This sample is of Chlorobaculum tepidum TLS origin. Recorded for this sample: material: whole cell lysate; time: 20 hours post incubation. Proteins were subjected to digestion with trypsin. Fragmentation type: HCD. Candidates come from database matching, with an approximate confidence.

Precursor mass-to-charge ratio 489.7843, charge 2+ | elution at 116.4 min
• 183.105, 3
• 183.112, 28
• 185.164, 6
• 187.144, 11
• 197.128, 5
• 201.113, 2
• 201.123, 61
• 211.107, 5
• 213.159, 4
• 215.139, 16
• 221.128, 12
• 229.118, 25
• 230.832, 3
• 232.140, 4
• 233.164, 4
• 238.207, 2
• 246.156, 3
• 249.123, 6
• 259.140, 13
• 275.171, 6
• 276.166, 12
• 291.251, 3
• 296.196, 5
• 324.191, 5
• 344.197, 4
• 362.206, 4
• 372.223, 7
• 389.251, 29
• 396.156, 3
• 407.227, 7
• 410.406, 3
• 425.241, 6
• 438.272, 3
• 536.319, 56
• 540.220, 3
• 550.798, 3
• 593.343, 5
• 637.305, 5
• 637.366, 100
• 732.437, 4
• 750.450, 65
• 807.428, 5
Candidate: EVITFLTR, probability 99%
Chemical formula: C45H75N11O13 | Precursor mass error: -0.5 ppm | Explained intensity: 82% | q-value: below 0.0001 | Source protein: Endolytic murein transglycosylase (mltG, Q8KAE0) | Position in protein: 180-187 | Species: Chlorobaculum tepidum | Precursor neutral mass: 977.554 Da | Stretches of unproven order: E1-V2, T7-R8
Peak assignments: 276.166 -> y2 | 389.251 -> y3 | 536.319 -> y4 | 637.366 -> y5 | 750.450 -> y6 | 229.118 -> b2 | 259.140 -> y2-NH3 | 372.223 -> y3-NH3 | 732.437 -> y6-H2O | 211.107 -> b2-H2O | 324.191 -> b3-H2O | 425.241 -> b4-H2O | 201.123 -> a2 | 185.164 -> int(VI-CO) | 187.144 -> int(IT-CO) | 197.128 -> int(IT-H2O) | 213.159 -> int(VI) | 215.139 -> int(IT) | 221.128 -> int(TF-CO) | 249.123 -> int(TF) | 344.197 -> int(ITF-H2O) | 362.206 -> int(ITF)